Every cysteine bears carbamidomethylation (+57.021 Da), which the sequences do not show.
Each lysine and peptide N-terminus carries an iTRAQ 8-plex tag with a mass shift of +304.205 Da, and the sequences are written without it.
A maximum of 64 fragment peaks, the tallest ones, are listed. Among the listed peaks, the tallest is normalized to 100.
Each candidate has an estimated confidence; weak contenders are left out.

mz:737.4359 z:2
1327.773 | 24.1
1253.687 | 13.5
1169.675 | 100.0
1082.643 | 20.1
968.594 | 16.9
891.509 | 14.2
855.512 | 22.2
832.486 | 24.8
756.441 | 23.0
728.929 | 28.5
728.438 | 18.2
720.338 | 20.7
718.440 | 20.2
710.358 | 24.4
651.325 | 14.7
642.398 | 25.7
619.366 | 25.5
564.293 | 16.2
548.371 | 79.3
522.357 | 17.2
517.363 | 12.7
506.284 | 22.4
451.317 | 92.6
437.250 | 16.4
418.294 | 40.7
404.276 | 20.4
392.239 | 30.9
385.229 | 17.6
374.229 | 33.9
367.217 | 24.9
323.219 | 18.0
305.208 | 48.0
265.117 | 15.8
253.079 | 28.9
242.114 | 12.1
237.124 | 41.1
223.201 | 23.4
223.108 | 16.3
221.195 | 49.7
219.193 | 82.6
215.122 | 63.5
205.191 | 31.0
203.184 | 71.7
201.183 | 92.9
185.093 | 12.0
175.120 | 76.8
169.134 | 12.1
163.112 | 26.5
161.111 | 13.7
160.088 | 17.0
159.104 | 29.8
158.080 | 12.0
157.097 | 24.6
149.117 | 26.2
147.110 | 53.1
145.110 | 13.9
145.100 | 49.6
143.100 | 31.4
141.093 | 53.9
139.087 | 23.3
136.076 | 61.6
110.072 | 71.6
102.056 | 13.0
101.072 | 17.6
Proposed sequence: SNLVNPVLSAR (weak, 50%) / SNIVNPVLSAR (weak, 50%)
Precursor neutral mass: 1472.857 Da
Labelled peaks (top candidate): {"175.120": "y1", "392.239": "b1", "728.929": "p-NH3++", "642.398": "y6", "619.366": "b3", "832.486": "b5", "756.441": "y7", "506.284": "b2", "855.512": "y8", "718.440": "b4", "1082.643": "y10", "728.438": "p-H2O++", "968.594": "y9"}

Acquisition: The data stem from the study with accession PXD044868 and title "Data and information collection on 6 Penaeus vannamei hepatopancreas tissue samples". The specimen is from Penaeus vannamei. Recorded for this sample: material: hepatopancreas; treatment: white spot syndrome virus infection; time: 12 h post infection. Proteins were cut into peptides with trypsin. These spectra were measured on Q Exactive HF.